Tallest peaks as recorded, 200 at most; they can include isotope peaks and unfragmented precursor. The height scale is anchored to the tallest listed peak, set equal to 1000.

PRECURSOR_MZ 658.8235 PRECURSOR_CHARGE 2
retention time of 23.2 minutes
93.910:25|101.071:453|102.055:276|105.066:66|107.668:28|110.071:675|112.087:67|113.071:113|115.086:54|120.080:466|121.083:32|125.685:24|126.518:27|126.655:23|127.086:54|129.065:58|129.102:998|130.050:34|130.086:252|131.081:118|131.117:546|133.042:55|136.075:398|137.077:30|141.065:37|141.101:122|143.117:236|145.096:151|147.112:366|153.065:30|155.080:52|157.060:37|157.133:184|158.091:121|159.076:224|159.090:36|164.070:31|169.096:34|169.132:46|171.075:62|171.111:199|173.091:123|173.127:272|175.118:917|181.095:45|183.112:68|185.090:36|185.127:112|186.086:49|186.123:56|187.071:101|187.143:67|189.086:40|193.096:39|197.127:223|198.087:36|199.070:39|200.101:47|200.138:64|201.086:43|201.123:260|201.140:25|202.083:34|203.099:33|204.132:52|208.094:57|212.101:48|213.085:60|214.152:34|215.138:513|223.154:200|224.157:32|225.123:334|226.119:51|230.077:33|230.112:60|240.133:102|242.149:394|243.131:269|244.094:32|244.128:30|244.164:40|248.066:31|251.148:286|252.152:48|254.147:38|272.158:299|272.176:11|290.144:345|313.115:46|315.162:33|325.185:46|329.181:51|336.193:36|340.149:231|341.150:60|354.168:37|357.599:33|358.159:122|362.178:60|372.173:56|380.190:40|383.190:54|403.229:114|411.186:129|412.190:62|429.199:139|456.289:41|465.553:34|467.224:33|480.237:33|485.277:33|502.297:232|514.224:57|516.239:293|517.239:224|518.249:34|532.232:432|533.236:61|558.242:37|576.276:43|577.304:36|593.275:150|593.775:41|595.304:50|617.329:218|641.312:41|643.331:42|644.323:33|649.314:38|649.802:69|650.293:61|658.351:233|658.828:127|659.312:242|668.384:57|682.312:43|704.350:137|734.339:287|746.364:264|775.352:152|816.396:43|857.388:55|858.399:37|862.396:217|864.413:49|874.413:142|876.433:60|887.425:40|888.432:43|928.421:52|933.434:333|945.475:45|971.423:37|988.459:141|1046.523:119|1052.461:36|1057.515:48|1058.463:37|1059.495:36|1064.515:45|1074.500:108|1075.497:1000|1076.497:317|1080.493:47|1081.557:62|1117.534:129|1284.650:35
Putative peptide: LQSNQEDVIDR
Confidence in the match: 0.99
Other candidates: none
Mods: none; Molecular formula: C53H89N17O22; Error: -3.3 ppm; Matched intensity: 27%; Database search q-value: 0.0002; Residues whose order the peaks leave open: L1-Q2
Annotated peaks:
175.118 y1
290.144 y2
403.229 y3
502.297 y4
617.329 y5
746.364 y6
874.413 y7
988.459 y8
1075.497 y9
242.149 b2
329.181 b3
158.091 y1-NH3
857.388 y7-NH3
429.199 y7-NH3++
1058.463 y9-NH3
593.275 y10-H2O++
225.123 b2-NH3
682.312 b6-H2O
214.152 a2
101.071 immonium Q
102.055 immonium E
112.087 immonium R-NH3
593.775 y10-H2O++ isotope
858.399 y7-NH3 isotope
1076.497 y9 isotope

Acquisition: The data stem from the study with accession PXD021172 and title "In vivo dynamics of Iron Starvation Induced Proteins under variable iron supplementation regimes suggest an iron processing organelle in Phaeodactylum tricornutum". Biological source: Phaeodactylum tricornutum. Sample conditions: material: cells. Protein cleavage by trypsin. Note that the instrument was Q Exactive Plus.